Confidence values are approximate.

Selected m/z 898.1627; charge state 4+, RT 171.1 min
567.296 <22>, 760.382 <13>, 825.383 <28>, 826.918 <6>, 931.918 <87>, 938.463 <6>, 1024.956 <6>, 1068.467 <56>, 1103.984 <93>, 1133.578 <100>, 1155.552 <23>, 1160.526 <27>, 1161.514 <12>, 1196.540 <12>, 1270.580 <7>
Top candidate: SHTVSAQGGITC[Carbamidomethyl]AIASADPNDDWRWHMYDTVK
Confidence: weak, 60%
Next best: none in contention
Observed mass: 3588.622 Da
Annotation: 825.383 = b9, 931.918 = y14²⁺, 938.463 = b10, 1024.956 = y16²⁺, 1068.467 = y17²⁺, 1103.984 = y18²⁺, 1160.526 = y19²⁺, 1270.580 = b13

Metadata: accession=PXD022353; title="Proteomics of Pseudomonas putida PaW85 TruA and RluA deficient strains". Taxon: Pseudomonas putida KT2440. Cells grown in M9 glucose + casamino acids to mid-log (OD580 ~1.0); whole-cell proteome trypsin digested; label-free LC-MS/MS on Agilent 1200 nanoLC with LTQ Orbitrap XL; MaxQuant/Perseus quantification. Sample details: strain: PaW85 (KT2440 isogenic); material: whole cells; genotype: rluA deletion; medium: M9 glucose + casamino acids; time: mid-log phase. The digestion used trypsin. MS used: LTQ Orbitrap XL.